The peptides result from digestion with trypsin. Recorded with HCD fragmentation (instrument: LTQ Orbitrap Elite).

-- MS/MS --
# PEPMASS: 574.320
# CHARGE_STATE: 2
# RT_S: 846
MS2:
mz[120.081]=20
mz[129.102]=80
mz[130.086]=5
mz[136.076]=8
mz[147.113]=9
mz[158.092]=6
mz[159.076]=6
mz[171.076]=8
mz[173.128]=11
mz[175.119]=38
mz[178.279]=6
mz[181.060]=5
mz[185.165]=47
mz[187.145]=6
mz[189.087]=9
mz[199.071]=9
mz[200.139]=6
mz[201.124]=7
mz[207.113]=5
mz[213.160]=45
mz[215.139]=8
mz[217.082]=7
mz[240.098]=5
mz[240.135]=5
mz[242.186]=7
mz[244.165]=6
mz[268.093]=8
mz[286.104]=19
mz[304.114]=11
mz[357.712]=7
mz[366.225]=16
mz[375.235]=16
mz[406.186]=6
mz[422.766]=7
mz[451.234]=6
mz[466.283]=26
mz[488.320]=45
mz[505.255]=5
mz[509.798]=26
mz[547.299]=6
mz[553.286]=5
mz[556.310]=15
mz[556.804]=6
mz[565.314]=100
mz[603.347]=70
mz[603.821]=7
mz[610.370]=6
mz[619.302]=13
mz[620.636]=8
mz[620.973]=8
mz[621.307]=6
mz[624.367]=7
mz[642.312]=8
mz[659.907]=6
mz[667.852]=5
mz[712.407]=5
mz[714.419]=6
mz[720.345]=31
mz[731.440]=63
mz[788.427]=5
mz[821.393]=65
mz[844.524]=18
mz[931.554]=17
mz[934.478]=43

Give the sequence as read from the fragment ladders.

Precursor m/z 574.320, charge 2+, neutral mass 1146.625 Da.

y series, read from the C-terminus, beginning at water plus a proton (19.018):
y1 175.119: +156.101 = R
y3 375.235: +200.116 = maybe L/I + S, or T + V; order not shown
y4 488.320: +113.085 = L/I
y5 603.347: +115.027 = D
y6 731.440: +128.093 = K
y7 844.524: +113.084 = L/I
y8 931.554: +87.030 = S
Mass difference, last y ion to MH+: 216.08 = maybe D + T, or E + S; order not shown

b series | from N-terminus | start H+ (1.007):
b2 217.082: +216.075 = maybe D + T, or E + S; order not shown
b3 304.114: +87.032 = S

Result: [gap 216.075]SLKDL[gap 200.116]R, incomplete where a mass is shown. Leu and Ile weigh the same, so both are written L.

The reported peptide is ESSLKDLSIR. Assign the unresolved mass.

216.075: ES, 216.075 by calculation
200.116: SI, 200.116 by calculation
Calculated mass 1146.624 Da; observed 1146.625 Da.

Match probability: 99%
Assignments: 565.314: prec-H2O^2+; 603.347: y5; 731.440: y6; 488.320: y4; 175.119: y1; 509.798: y9^2+; 466.283: y8^2+; 286.104: b3-H2O; 844.524: y7; 931.554: y8; 366.225: y6^2+; 375.235: y3; 173.128: int. SL-CO; 304.114: b3; 189.087: a2; 199.071: b2-H2O; 642.312: b6-H2O; 217.082: b2; 422.766: y7^2+; 201.124: int. SL; 357.712: y6-NH3^2+; 242.186: int. LK; 158.092: y1-NH3; 714.419: y6-NH3
Probably co-isolated: VLITTNVC[+57.0215]AR [z=2] - 213.160: b2; 406.186: y3; 505.255: y4; 619.302: y5; 720.345: y6; 821.393: y7; 934.478: y8